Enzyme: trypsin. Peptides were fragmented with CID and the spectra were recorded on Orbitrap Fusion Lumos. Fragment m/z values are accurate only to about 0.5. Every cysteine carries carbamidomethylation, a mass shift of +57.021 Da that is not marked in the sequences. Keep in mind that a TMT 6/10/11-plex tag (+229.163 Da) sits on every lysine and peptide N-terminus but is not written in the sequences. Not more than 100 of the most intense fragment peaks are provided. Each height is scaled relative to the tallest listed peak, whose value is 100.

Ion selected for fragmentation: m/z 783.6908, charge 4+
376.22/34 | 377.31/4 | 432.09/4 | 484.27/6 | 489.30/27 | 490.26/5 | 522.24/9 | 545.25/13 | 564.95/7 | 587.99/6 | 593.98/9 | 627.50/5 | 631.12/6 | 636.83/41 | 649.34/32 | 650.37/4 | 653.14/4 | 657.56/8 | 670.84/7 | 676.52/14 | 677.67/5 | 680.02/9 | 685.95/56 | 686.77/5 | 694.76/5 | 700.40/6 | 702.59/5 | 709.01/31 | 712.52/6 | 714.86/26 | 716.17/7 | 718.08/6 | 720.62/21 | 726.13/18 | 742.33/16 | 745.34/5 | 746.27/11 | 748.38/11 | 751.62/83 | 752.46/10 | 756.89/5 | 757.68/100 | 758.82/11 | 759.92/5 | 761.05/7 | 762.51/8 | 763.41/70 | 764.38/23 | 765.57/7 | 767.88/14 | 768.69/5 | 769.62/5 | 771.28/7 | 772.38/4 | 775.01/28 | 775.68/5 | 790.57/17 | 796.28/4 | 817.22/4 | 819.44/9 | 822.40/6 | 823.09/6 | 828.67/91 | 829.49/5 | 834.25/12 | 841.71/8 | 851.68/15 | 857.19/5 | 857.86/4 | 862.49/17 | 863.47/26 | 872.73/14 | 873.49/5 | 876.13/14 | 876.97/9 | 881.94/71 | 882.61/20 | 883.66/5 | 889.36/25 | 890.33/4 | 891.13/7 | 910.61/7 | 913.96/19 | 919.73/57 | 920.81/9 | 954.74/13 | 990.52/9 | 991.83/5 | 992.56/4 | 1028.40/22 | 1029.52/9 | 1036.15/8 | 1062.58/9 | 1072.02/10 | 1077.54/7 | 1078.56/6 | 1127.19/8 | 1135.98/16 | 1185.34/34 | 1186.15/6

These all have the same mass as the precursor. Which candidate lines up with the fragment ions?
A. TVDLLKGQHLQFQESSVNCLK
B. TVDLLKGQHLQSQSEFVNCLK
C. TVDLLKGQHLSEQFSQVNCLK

Select C (TVDLLKGQHLSEQFSQVNCLK). Looking at matched b and y ions, we get 25 for A, 29 for B and 34 for C.

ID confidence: 99%
Fragment matches: 376.22 [y1], 377.31 [y1 iso1], 489.30 [y2], 490.26 [y2 iso1], 522.24 [b10^3], 545.25 [b3], 636.83 [b13^3], 649.34 [y3], 650.37 [y3 iso1], 685.95 [b14^3], 726.13 [b9^2], 745.34 [y4-H2O], 757.68 [b16^3], 763.41 [y4], 764.38 [y4 iso1], 828.67 [b18^3], 862.49 [y5], 919.73 [b20^3], 954.74 [b13^2], 990.52 [y6], 1062.58 [b15-H2O^2], 1072.02 [b15^2], 1077.54 [y7], 1078.56 [y7 iso1], 1185.34 [b17^2]